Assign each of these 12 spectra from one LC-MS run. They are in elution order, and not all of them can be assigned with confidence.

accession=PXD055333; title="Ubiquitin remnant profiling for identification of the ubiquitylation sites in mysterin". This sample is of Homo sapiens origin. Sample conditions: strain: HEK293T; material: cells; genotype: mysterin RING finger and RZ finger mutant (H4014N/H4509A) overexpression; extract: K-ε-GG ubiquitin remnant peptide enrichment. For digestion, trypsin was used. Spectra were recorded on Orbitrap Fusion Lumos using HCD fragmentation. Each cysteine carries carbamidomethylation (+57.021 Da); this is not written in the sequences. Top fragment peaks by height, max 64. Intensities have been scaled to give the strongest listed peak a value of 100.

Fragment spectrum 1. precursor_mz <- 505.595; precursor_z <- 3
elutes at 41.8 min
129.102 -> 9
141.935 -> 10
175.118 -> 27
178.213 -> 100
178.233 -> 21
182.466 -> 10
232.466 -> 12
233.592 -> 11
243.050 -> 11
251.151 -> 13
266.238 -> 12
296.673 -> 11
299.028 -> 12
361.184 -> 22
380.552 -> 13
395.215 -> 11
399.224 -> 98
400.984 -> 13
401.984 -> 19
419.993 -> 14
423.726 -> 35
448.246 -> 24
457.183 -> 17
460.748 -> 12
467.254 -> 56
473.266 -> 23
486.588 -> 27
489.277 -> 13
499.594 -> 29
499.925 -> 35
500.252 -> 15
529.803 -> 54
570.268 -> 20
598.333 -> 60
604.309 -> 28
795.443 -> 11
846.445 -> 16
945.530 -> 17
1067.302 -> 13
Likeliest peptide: DGFHLVK(gg)DKADR [confident, 99%]
Marked peaks:
m/z 175.118: y1
m/z 361.184: y3
m/z 489.277: y4
m/z 604.309: y5
m/z 846.445: y6
m/z 423.726: y6++
m/z 473.266: y7++
m/z 529.803: y8++
m/z 598.333: y9++
m/z 399.224: y9+++
m/z 448.246: y10+++
m/z 467.254: y11+++
m/z 457.183: b4
m/z 570.268: b5
m/z 499.594: prec-H2O+++
m/z 499.925: prec-NH3+++
m/z 251.151: internal-HL

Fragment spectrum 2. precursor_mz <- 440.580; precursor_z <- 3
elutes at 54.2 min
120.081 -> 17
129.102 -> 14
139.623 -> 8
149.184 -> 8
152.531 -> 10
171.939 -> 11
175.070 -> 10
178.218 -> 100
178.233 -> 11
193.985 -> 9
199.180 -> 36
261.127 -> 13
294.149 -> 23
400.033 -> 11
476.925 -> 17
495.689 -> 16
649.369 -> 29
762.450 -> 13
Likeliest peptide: LLDSEIK(gg)IM(ox)K [fairly confident, 90%]
Marked peaks:
m/z 294.149: y2
m/z 649.369: y4
m/z 762.450: y5
m/z 129.102: y1-H2O
m/z 199.180: a2

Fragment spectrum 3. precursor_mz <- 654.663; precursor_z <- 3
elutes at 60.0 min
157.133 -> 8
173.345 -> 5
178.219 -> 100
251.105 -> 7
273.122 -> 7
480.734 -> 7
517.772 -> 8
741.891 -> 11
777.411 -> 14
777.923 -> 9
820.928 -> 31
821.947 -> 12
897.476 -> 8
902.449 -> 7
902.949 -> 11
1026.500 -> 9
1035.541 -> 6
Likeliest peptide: TGYSASITFHTKPFYGGK [fairly confident, 90%]
Marked peaks:
m/z 897.476: y8
m/z 517.772: y9++
m/z 741.891: y13++
m/z 777.411: y14++
m/z 820.928: y15++
m/z 902.449: y16++
m/z 902.949: y16++ iso1

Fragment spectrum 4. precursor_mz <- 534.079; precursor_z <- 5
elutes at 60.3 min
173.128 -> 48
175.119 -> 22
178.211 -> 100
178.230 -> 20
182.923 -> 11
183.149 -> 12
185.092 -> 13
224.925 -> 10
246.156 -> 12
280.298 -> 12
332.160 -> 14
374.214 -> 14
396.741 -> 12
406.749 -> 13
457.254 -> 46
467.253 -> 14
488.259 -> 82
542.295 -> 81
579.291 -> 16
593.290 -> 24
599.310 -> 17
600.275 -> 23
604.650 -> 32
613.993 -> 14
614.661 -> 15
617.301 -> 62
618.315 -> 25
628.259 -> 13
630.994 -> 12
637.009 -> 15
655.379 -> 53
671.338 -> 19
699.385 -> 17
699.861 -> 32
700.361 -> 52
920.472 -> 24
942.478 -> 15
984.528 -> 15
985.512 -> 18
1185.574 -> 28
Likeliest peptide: KPTSQIPETK(gg)HPFSFPLENQAR [fairly confident, 90%]
Marked peaks:
m/z 175.119: y1
m/z 246.156: y2
m/z 374.214: y3
m/z 488.259: y4
m/z 617.301: y5
m/z 671.338: y16+++
m/z 542.295: b5
m/z 655.379: b6
m/z 920.472: b15++
m/z 613.993: b15+++
m/z 600.275: y5-NH3
m/z 332.160: internal-PFS

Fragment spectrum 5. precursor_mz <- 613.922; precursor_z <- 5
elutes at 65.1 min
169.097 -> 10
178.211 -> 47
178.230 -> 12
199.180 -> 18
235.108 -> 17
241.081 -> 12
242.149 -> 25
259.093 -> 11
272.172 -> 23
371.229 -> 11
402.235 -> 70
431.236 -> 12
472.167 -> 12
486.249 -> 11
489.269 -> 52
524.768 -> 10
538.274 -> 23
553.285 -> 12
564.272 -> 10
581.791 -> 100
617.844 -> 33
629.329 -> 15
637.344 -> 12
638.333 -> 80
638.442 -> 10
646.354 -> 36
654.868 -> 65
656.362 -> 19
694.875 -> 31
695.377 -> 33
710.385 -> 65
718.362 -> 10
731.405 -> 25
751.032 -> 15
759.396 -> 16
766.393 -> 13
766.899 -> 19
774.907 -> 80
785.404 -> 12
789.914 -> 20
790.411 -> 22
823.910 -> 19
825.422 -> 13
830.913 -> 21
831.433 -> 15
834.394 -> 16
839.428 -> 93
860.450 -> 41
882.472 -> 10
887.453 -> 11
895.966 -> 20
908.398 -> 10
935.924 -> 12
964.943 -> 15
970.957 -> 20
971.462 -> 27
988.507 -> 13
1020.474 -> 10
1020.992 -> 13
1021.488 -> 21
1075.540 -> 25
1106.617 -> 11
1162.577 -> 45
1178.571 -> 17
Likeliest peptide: LKEGLDISHLQGQEELLSSQEK(gg)SPGTK [confident, 99%]
Marked peaks:
m/z 402.235: y4
m/z 489.269: y5
m/z 731.405: y6
m/z 860.450: y7
m/z 988.507: y8
m/z 1075.540: y9
m/z 538.274: y9++
m/z 1162.577: y10
m/z 581.791: y10++
m/z 638.333: y11++
m/z 694.875: y12++
m/z 759.396: y13++
m/z 823.910: y14++
m/z 766.393: y20+++
m/z 371.229: b3
m/z 656.362: b6
m/z 1106.617: b10
m/z 617.844: b11++
m/z 646.354: b12++
m/z 431.236: b12+++
m/z 710.385: b13++
m/z 774.907: b14++
m/z 839.428: b15++
m/z 895.966: b16++
m/z 486.249: y8-NH3++
m/z 629.329: y11-H2O++
m/z 637.344: b12-H2O++
m/z 830.913: b15-NH3++
m/z 887.453: b16-NH3++
m/z 241.081: internal-EE-H2O
m/z 242.149: internal-LQ
m/z 259.093: internal-EE
m/z 695.377: y12++ iso1

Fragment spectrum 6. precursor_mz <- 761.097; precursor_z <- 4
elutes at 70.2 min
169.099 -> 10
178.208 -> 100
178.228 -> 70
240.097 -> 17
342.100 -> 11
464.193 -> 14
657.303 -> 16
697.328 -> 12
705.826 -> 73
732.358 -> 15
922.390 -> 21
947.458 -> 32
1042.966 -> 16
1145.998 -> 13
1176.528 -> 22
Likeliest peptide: QQEVETELK(gg)MWDPHNDPNAQGDAFK [tentative, 60%]
Marked peaks:
m/z 947.458: y9
m/z 1176.528: y11
m/z 657.303: y12++
m/z 705.826: y13++
m/z 1042.966: y17++
m/z 240.097: b2-NH3
m/z 464.193: internal-DPHN

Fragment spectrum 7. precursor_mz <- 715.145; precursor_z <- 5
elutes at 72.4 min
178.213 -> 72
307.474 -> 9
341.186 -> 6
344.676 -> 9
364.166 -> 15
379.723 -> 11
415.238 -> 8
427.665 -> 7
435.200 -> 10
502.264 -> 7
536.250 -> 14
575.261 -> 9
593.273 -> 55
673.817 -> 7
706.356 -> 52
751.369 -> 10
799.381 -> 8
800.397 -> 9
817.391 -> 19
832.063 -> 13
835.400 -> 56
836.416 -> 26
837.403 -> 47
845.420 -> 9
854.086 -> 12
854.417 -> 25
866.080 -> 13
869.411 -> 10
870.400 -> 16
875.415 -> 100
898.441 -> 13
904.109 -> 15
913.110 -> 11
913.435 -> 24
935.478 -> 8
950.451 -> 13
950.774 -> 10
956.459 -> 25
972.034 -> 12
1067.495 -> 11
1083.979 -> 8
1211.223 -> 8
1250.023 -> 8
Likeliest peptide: KSEIEYYAM(ox)LAK(gg)TGVHHYSGNNIELGTACGK [leaning, 80%] or K(gg)SEIEYYAM(ox)LAKTGVHHYSGNNIELGTACGK [doubtful, 5%]
The peaks do not settle the modification site.
Marked peaks (top candidate):
m/z 364.166: y3
m/z 435.200: y4
m/z 536.250: y5
m/z 593.273: y6
m/z 706.356: y7
m/z 835.400: y8
m/z 913.435: b7
m/z 751.369: b18+++
m/z 799.381: b20+++
m/z 837.403: b21+++
m/z 875.415: b22+++
m/z 913.110: b23+++
m/z 575.261: y6-H2O
m/z 344.676: y7-H2O++
m/z 817.391: y8-H2O
m/z 870.400: y16-H2O++

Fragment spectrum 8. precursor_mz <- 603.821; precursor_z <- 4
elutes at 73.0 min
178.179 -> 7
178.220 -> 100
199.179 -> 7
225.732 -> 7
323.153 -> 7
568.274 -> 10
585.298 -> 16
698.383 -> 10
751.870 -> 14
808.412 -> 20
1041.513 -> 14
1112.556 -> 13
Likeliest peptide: DKLNNLVLFDKATYDK(gg)LCK [leaning, 80%] or DKLNNLVLFDK(gg)ATYDKLCK [doubtful, 5%]
The peaks do not settle the modification site.
Marked peaks (top candidate):
m/z 1041.513: y7
m/z 751.870: y11++
m/z 808.412: y12++
m/z 585.298: b5
m/z 698.383: b6
m/z 568.274: b5-NH3

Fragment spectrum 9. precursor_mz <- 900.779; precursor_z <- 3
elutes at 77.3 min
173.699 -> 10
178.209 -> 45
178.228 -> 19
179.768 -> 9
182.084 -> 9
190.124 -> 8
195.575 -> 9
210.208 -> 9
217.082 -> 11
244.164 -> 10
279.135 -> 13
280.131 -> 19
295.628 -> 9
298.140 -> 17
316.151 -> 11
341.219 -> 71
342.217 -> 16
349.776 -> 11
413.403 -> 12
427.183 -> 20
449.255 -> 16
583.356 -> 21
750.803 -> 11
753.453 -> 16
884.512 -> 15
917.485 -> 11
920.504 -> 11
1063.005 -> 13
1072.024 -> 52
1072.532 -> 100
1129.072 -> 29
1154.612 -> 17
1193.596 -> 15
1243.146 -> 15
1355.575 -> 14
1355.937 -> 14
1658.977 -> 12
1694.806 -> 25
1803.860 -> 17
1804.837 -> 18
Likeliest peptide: ESVELPLTHPEYYEEMGIK(gg)PPK [fairly confident, 90%]
Marked peaks:
m/z 244.164: y2
m/z 341.219: y3
m/z 583.356: y4
m/z 753.453: y6
m/z 884.512: y7
m/z 1694.806: y13
m/z 1072.024: y17++
m/z 217.082: b2
m/z 316.151: b3
m/z 298.140: b3-H2O
m/z 427.183: b4-H2O
m/z 1072.532: y17++ iso1

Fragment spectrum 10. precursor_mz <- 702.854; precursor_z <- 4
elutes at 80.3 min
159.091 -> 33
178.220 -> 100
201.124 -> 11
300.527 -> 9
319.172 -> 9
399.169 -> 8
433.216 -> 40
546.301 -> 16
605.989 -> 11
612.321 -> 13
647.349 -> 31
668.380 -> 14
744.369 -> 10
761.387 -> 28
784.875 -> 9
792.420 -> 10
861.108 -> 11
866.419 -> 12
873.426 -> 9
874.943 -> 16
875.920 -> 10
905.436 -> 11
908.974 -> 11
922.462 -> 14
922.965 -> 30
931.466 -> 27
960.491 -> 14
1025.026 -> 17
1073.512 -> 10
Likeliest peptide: EVGK(gg)DVSDEKLRDYIWNTLNSGR [tentative, 45%] or EVGKDVSDEK(gg)LRDYIWNTLNSGR [tentative, 45%]
The peaks do not settle the modification site.
Marked peaks (top candidate):
m/z 319.172: y3
m/z 433.216: y4
m/z 546.301: y5
m/z 647.349: y6
m/z 761.387: y7
m/z 612.321: y10++
m/z 874.943: b14++
m/z 931.466: b15++
m/z 744.369: y7-NH3
m/z 1025.026: y17-H2O++
m/z 784.875: b13-NH3++
m/z 866.419: b14-NH3++
m/z 922.462: b15-H2O++
m/z 922.965: b15-NH3++
m/z 201.124: a2
m/z 159.091: immonium W

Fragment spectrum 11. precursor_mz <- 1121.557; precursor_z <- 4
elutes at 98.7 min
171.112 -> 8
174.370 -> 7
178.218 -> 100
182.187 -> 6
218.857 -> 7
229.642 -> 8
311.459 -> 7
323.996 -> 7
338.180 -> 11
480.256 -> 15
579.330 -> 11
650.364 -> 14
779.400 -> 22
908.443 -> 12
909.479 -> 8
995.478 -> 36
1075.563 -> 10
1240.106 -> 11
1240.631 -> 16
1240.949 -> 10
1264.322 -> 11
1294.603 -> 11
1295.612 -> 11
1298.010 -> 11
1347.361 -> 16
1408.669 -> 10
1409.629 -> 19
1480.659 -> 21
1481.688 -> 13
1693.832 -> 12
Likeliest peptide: AVDCFTAALSVRPNDYLLWNK(gg)LGATLANGNQSEEAVAAYR [fairly confident, 90%]
Marked peaks:
m/z 338.180: y2
m/z 480.256: y4
m/z 579.330: y5
m/z 650.364: y6
m/z 779.400: y7
m/z 908.443: y8
m/z 995.478: y9
m/z 1294.603: y12
m/z 1408.669: y13
m/z 1693.832: y16
m/z 171.112: b2
m/z 1295.612: y12 iso1

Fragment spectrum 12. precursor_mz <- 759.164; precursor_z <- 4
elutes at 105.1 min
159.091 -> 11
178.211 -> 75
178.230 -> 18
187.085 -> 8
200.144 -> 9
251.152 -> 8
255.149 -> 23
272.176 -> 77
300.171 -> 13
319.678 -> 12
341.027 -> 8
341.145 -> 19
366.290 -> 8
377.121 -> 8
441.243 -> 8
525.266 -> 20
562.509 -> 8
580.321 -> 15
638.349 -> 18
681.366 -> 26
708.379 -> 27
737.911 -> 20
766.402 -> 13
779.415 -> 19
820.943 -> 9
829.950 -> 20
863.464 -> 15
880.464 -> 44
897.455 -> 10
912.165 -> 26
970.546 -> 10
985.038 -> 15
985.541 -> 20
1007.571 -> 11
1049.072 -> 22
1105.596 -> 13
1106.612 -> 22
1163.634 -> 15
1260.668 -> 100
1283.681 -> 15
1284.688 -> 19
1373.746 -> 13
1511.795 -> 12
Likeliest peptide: WLPAGDALLQMITIHLPSPVTAQK(gg)YR [fairly confident, 90%]
Marked peaks:
m/z 580.321: y3
m/z 708.379: y4
m/z 779.415: y5
m/z 880.464: y6
m/z 1260.668: y10
m/z 1373.746: y11
m/z 985.038: y16++
m/z 1049.072: y17++
m/z 912.165: y24+++
m/z 300.171: b2
m/z 272.176: a2
m/z 251.152: internal-IH
m/z 341.145: internal-PAGD
m/z 525.266: internal-PAGDAL
m/z 159.091: immonium W
m/z 985.541: y16++ iso1